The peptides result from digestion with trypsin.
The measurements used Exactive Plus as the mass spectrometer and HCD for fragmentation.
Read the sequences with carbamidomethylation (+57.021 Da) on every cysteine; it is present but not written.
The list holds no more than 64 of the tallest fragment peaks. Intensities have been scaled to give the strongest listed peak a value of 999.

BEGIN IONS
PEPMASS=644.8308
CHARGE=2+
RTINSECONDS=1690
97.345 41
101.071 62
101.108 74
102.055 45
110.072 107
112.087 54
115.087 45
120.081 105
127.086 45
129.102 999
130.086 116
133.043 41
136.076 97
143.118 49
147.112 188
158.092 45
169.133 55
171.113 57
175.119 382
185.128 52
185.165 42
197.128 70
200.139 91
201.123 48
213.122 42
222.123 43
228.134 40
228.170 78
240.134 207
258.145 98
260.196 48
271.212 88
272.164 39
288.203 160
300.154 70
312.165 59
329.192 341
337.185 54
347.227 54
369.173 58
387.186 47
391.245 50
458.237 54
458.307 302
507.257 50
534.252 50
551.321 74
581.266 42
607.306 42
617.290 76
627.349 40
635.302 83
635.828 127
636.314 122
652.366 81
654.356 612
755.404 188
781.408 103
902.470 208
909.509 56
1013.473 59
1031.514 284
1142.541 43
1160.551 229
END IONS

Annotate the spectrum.
175.12 [y1 +R], 329.19 [y3 +PG], 458.24 [y4 +E], 654.36 [y6 +PV], 755.40 [y7 +T], 902.47 [y8 +F], 1031.51 [y9 +E], 1160.55 [y10 +E], 258.15 [b2 +KE], 387.19 [b3 +E], 534.25 [b4 +F], 635.30 [b5 +T], 158.09 [y1-NH3], 312.17 [y3-NH3], 507.26 [y9-H2O²⁺], 1142.54 [y10-H2O], 240.13 [b2-H2O], 369.17 [b3-H2O], 617.29 [b5-H2O], 101.11 [a1], 607.31 [a5], 635.83 [precursor-H2O²⁺], 636.31 [precursor-NH3²⁺], 169.13 [internal PV-CO], 197.13 [internal PV], 102.06 [imm(E)], 112.09 [imm(R-NH3)], 120.08 [imm(F)]

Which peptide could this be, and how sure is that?
KEEFTPVEPGR
Reliability: very strong, 99%

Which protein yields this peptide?
Cysteine--tRNA ligase (cysS, Q2RFM3), residues 11 to 21 (shared; other genes: 1).